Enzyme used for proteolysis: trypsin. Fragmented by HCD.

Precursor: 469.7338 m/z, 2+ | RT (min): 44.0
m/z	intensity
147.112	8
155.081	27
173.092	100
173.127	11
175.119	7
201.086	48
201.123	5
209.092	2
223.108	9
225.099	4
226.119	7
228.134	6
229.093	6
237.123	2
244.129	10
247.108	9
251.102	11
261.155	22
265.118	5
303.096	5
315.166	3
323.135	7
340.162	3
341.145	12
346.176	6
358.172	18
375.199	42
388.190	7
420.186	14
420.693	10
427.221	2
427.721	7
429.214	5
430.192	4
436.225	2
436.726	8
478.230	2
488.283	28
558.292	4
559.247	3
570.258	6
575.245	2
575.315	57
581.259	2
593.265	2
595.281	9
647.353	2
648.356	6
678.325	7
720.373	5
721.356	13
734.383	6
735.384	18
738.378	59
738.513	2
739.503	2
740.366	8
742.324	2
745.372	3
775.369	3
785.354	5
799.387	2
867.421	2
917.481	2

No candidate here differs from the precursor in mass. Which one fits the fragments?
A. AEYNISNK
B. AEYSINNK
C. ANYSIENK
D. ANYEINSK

The answer is AEYSINNK, option B. b and y ion matches: 6 for A, 8 for B, 3 for C and 2 for D.

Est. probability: 0.99
Peaks accounted for: 173.092 a2; 738.378 y6; 575.315 y5; 201.086 b2; 375.199 y3; 488.283 y4; 261.155 y2; 358.172 y3-NH3; 721.356 y6-NH3; 251.102 internal YS; 173.127 internal SI-CO; 244.129 y2-NH3; 223.108 internal YS-CO; 147.112 y1; 229.093 internal NN; 228.134 internal IN; 720.373 y6-H2O; 201.123 internal SI; 558.292 y5-NH3; 315.166 internal SIN; 867.421 y7; 478.230 internal YSIN